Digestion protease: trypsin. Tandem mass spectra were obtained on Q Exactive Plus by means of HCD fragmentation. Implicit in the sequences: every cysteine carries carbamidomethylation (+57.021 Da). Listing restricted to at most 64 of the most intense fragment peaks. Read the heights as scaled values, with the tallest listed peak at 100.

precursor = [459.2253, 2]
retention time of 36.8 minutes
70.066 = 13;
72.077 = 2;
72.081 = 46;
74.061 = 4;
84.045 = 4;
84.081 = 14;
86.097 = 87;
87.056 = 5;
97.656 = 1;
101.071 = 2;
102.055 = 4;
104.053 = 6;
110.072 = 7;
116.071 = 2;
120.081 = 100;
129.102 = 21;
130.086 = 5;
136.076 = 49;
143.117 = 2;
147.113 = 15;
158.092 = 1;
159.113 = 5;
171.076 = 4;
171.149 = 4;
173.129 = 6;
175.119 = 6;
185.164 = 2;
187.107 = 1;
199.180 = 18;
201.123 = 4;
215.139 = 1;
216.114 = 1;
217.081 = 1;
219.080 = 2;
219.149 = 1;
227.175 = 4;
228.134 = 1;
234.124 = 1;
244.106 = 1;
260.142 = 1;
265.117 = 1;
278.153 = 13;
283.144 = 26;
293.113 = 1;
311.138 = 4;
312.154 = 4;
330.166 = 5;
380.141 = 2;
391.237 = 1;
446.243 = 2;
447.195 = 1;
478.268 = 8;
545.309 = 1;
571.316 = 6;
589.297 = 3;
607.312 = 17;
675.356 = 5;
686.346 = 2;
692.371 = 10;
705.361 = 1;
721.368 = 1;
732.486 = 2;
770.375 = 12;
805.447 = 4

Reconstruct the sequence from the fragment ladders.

The precursor m/z of 459.2253 at charge 2+ translates to a neutral mass of 916.436 Da.

Take water plus a proton (19.018) as the start and read the y series from the C-terminus:
y1 147.113: +128.095 = K
y2 278.153: +131.040 = M
y3 391.237: +113.084 = L/I
y4 478.268: +87.031 = S
y5 607.312: +129.044 = E
y6 770.375: +163.063 = Y
Last y ion to whole peptide (MH+): 147.07 = F

Assigned peptide FYESIMK, theoretical mass 916.436 Da. The masses do not tell L from I, so that choice is not read from the ladders.

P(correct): 99%
Ions assigned:
m/z 147.113: y1
m/z 278.153: y2
m/z 391.237: y3
m/z 478.268: y4
m/z 607.312: y5
m/z 770.375: y6
m/z 311.138: b2
m/z 129.102: y1-H2O
m/z 130.086: y1-NH3
m/z 260.142: y2-H2O
m/z 589.297: y5-H2O
m/z 283.144: a2
m/z 173.129: internal SI-CO
m/z 201.123: internal SI
m/z 217.081: internal ES
m/z 265.117: internal YE-CO
m/z 293.113: internal YE
m/z 312.154: internal ESI-H2O
m/z 330.166: internal ESI
m/z 380.141: internal YES
m/z 84.045: immonium E-H2O
m/z 84.081: immonium K-NH3
m/z 86.097: immonium L/I
m/z 102.055: immonium E
m/z 104.053: immonium M
m/z 120.081: immonium F
m/z 136.076: immonium Y